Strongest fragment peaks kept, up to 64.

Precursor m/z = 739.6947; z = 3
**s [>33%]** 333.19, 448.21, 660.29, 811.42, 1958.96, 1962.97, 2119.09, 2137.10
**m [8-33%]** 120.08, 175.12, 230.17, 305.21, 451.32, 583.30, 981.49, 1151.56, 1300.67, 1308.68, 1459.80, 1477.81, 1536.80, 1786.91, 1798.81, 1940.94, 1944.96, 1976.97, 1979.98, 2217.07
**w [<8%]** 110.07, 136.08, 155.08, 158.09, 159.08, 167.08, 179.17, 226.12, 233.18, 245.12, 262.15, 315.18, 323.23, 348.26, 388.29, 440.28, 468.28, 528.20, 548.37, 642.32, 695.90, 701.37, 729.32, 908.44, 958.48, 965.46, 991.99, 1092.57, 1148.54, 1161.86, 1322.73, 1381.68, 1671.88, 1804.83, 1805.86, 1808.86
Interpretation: (+304.21)-YDLDFK(+304.21)S(+79.97)PDDASR 99%
Chemical formula: C82[13C]14H148N19[15N]4O34P; Calculated mass: 2216.0648 Da; Mass error: -1.1 ppm; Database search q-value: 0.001; Precursor neutral mass: 2216.062 Da
Fragment matches: 660.29 y6 | 333.19 y3 | 811.42 b4 | 448.21 y4 | 1459.80 b7-H3PO4 | 583.30 b2 | 1308.68 y9-H3PO4 | 175.12 y1 | 305.21 tag ion | 1786.91 b10-H3PO4 | 1536.80 y11-H3PO4 | 120.08 imm(F) | 2217.07 prec | 1671.88 b9-H3PO4 | 958.48 b5 | 136.08 imm(Y) | 729.32 y7-H3PO4 | 245.12 y2-NH3 | 468.28 b1 | 695.90 b6++ | 315.18 y3-H2O | 158.09 y1-NH3 | 440.28 a1 | 262.15 y2 | 159.08 AS internal

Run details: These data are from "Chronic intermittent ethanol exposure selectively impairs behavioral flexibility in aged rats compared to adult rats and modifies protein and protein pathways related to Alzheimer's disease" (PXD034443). Species sampled: Rattus norvegicus. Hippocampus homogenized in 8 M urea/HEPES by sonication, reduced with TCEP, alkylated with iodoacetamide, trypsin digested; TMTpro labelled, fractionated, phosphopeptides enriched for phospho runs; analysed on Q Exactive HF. Experimental condition: material: hippocampus; time: aged (70 weeks old at start); extract: phosphopeptide enrichment; tmt mix: ethanol gavage and water gavage rats; fraction: 11. Enzyme used for proteolysis: trypsin. Source instrument: Q Exactive HF.